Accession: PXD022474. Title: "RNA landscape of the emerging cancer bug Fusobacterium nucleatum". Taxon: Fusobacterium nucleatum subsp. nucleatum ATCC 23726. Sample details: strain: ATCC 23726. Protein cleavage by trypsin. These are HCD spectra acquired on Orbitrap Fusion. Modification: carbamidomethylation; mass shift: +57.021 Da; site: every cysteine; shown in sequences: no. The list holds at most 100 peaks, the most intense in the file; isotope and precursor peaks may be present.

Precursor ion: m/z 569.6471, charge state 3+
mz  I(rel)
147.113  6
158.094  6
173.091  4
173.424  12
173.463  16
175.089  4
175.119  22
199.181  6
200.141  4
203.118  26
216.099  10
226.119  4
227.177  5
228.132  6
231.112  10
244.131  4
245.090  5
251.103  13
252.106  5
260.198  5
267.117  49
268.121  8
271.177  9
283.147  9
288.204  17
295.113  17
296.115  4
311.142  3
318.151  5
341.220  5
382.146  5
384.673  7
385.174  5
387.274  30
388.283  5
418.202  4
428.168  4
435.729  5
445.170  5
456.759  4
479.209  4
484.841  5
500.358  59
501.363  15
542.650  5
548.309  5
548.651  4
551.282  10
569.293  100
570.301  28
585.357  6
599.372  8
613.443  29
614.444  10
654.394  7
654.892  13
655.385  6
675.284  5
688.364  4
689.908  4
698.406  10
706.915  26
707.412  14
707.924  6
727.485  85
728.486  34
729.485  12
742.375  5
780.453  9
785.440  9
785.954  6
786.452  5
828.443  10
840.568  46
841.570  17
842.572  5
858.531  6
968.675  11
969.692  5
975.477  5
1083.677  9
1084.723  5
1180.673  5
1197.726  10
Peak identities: 175.12 -> y1 +R, 288.20 -> y2 +I, 387.27 -> y3 +V, 500.36 -> y4 +L, 613.44 -> y5 +I, 727.49 -> y6 +N, 840.57 -> y7 +I, 968.68 -> y8 +K, 484.84 -> y8++, 1083.68 -> y9 +D, 1197.73 -> y10 +N, 599.37 -> y10++, 706.92 -> y12++ +SQ, 780.45 -> y13++ +F, 295.11 -> b2 +M[+15.9949]F, 382.15 -> b3 +S, 158.09 -> y1-NH3, 271.18 -> y2-NH3, 654.39 -> y11-H2O++, 654.89 -> y11-NH3++, 698.41 -> y12-NH3++, 231.11 -> b2-CH4SO, 267.12 -> a2, 199.18 -> internal IL-CO, 216.10 -> internal SQ, 227.18 -> internal IL, 244.13 -> internal DK, 341.22 -> internal INI, 445.17 -> internal SQND, 268.12 -> a2 13C, 296.12 -> b2 13C, 501.36 -> y4 13C, 614.44 -> y5 13C, 707.41 -> y12++ 13C, 728.49 -> y6 13C, 729.49 -> y6 13C2, 841.57 -> y7 13C, 842.57 -> y7 13C2
Plausible peptides:
  M[+15.9949]FSQNDKINILVIR [99%]
Molecular formula: C75H127N21O22S
Error: +0.6 ppm
Explained intensity: 61%
Protein match: Heptosyltransferase (HMPREF0397_0069, D5RA34)
Organism: Fusobacterium nucleatum
Neutral mass: 1705.919 Da
Order taken from the database: none